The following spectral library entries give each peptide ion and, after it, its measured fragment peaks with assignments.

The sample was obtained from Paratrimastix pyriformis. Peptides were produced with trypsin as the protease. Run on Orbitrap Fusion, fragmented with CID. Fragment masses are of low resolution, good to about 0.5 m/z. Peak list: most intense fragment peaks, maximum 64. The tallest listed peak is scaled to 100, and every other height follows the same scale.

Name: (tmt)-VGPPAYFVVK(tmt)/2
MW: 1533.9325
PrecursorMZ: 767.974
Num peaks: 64
230.2 27
301.3 18 a1
329.3 34 b1
330.1 3
376.3 35 y1
386.3 30 b2
475.3 31 y2
483.3 5 b3
485.9 5
574.4 22 y3
575.4 30 y8(2+)
607.7 5
622.2 4
623.3 5
633.2 3
651.5 22 b5
688.9 4
689.8 3
712.1 3
721.4 33 y4
726.6 3
732.3 6
742.3 4
745.7 4
746.8 3
751.3 4
756.2 4
759.0 16 precursor-18(2+)
774.3 3
786.6 7
814.4 20 b6
815.8 4
831.5 4
884.5 22 y5
902.5 3
912.6 3
933.5 3
955.6 6 y6
961.5 21 b7
1032.4 4
1052.8 19 y7
1060.6 27 b8
1061.4 6 b8 isotope
1131.7 4
1149.0 3
1149.8 44 y8
1150.7 5 y8 isotope
1159.7 33 b9
1161.1 4
1177.8 3
1188.8 4 y9-18
1206.1 5
1206.9 100 y9
1207.8 12 y9 isotope
1208.8 5
1305.8 14
1306.6 3
1341.7 3
1360.7 4
1376.9 34
1377.9 35
1378.9 9
1379.9 11
1381.1 18
Confidence: 0.99